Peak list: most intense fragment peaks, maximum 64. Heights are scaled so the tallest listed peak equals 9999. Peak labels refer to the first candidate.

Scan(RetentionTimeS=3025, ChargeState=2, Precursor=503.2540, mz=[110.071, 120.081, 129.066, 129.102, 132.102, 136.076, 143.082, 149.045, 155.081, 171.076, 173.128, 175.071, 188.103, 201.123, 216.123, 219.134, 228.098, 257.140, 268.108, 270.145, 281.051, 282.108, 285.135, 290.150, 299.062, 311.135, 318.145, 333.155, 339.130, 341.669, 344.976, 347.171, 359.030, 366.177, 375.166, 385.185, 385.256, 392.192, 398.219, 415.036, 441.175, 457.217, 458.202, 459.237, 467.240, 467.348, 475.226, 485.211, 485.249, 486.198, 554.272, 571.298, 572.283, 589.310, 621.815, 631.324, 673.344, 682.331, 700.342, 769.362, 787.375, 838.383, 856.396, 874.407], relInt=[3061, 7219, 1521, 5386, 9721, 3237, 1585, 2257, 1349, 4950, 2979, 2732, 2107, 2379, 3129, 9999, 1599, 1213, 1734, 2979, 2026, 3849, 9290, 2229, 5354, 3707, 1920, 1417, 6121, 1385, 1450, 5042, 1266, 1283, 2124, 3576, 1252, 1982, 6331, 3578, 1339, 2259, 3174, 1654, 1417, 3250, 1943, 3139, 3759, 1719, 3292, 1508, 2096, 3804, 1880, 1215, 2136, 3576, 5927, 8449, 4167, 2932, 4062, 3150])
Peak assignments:
y1+ +L: 132.10
y2+ +S: 219.13
b2+ +FH: 285.14
b3+ +L: 398.22
b4+ +S: 485.25
b5+ +S: 572.28
b6+ +Q: 700.34
b7+ +S: 787.38
b8+ +S: 874.41
y2-H2O+: 201.12
b4-H2O+: 467.24
b5-H2O+: 554.27
b6-H2O+: 682.33
b6-H2O++: 341.67
b7-H2O+: 769.36
b7-H2O++: 385.19
b8-H2O+: 856.40
a2+: 257.14
internal SS: 175.07
imm H: 110.07
imm F: 120.08
Proposed sequence: FHLSSQSSL
Estimated probability: 0.99
Formula: C44H68N12O15 | Monoisotopic mass: 1004.4927 Da | Backbone bonds with an ion: 7 of 8 | From protein: Ski-like protein (SKIL, P12757) | Taxon: Homo sapiens

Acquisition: The sample under study is from Homo sapiens. Conditions of this sample: extract: HLA-I bound peptides (immunoprecipitation). Was there a digestion step? No, the peptides were measured without protease treatment. Recorded with HCD fragmentation (instrument: Orbitrap Fusion Lumos).